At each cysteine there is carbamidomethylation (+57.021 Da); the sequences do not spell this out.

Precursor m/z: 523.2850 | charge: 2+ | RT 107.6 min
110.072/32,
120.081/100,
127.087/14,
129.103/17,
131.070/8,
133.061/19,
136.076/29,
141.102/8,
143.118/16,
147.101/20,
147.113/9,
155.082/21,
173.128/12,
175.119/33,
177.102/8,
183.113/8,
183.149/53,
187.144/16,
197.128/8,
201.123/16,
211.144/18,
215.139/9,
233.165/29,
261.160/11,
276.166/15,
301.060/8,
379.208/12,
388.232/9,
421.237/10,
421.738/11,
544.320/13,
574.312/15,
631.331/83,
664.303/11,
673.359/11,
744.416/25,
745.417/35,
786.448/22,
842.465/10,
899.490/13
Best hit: FGPLGWNVR
How sure: 99%
Modified residues: none
Chemical formula: C50H72N14O11
Monoisotopic mass: 1044.5505 Da
Precursor mass error: +4.7 ppm
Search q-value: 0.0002
Species: Chlamydomonas reinhardtii
Measured neutral mass: 1044.555 Da
Marked peaks:
120.081 immonium F
175.119 y1
177.102 a2
388.232 y3
421.237 y7++
421.738 y7++ M+1
574.312 y4
631.331 y5
744.416 y6

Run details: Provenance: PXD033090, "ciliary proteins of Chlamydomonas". Material from Chlamydomonas reinhardtii was analysed. Recorded for this sample: strain: 21gr (CC-1690, mt+); genotype: wild type; material: cilia. Proteins were subjected to digestion with trypsin. Mass spectrometer: Q Exactive HF. Fragmentation method: HCD.